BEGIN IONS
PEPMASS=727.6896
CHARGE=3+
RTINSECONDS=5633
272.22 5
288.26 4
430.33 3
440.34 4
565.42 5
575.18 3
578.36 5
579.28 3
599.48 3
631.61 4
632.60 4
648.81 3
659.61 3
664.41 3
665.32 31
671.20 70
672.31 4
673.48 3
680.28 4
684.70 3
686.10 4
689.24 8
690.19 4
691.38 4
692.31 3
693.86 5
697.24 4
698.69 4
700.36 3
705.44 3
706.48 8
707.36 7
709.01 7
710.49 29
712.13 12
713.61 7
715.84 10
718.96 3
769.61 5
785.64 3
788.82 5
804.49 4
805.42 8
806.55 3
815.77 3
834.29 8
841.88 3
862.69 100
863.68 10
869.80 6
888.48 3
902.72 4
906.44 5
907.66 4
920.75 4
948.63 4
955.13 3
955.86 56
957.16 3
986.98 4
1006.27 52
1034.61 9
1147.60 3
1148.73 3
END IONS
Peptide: GITWGEDTLMEYLENPK(cam)K [low, 40%] or GITWGEDTLMEYLE(cam)NPKK [very low, 25%]
Peak assignments (first sequence):
862.69  y14++
671.20  y16+++
955.86  y15++
1006.27  y16++
712.13  y11++
834.29  y13++
769.61  y12++
948.63  y7+

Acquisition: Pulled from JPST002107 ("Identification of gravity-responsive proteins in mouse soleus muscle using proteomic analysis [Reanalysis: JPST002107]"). The biological source of the sample is Mus musculus. Sample conditions: strain: C57BL/6J; material: soleus muscle; treatment: hypergravity. Cleavage enzyme: trypsin. The measurements were made on LTQ Orbitrap Elite. Low-resolution MS/MS; allow 0.5 m/z on fragment masses.